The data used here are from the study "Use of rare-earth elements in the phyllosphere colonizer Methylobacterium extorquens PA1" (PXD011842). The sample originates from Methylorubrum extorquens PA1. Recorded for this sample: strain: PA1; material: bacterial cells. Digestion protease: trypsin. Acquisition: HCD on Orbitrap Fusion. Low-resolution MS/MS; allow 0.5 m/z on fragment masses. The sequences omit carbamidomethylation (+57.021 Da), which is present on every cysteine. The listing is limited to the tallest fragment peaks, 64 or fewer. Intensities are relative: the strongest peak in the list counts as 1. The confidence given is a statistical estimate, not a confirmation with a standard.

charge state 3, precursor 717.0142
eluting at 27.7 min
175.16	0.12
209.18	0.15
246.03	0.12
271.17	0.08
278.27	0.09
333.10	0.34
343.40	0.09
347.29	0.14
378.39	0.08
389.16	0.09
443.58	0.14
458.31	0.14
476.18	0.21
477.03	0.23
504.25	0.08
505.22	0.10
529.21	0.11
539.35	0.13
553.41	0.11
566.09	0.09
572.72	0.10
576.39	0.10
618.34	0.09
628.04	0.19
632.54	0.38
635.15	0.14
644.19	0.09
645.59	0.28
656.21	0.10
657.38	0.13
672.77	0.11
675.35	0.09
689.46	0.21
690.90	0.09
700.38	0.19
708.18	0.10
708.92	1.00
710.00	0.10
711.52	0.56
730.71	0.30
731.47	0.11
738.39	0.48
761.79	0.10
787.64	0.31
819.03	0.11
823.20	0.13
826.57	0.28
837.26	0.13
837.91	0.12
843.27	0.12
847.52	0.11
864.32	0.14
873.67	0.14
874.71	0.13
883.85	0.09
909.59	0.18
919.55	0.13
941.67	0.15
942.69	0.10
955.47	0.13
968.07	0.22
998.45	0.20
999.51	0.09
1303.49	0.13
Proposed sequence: GPNHAVVTACSTGAHAIGDASR (prob. 99%)
Error: +3.6 ppm | Neutral mass: 2148.021 Da | Order taken from the database: G1-P2, N3-A5, T8-A9, S11-A14, G18-D19, A20-S21
Fragment matches:
  175.16 y1
  333.10 y3
  389.16 b4-NH3 or b8++
  477.03 b5
  504.25 b10++
  505.22 y5
  576.39 b6
  618.34 y6
  657.38 b7-H2O
  675.35 b7
  689.46 y7
  730.71 b15++
  787.64 y16++
  823.20 b17++
  826.57 y8
  837.26 y17++
  847.52 b9
  998.45 y20++